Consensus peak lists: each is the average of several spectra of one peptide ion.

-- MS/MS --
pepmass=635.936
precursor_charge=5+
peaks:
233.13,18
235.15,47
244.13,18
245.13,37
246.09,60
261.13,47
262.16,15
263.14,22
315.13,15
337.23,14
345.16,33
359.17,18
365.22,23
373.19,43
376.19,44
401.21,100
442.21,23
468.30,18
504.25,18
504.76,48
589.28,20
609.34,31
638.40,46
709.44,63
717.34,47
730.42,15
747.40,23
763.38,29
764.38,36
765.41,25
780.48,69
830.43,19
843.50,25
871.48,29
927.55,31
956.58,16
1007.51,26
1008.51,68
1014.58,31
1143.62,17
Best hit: MNVPFQLADSALDKLFLEESFAAGLHALK
Confidence: 90%
Molecular formula: C146H227N35O42S | Bond coverage: 13 of 28 | Species: Escherichia coli
Fragment assignments: 244.13 -> int(DK), 245.13 -> int(PF), 246.09 -> b2, 345.16 -> b3, 373.19 -> int(PFQ), 442.21 -> b4, 468.30 -> y4, 589.28 -> b5, 638.40 -> y6, 709.44 -> y7, 717.34 -> b6, 780.48 -> y8, 830.43 -> b7, 927.55 -> y9, 1014.58 -> y10, 1143.62 -> y11

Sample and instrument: Biological source: Escherichia coli. The fragments were produced by HCD.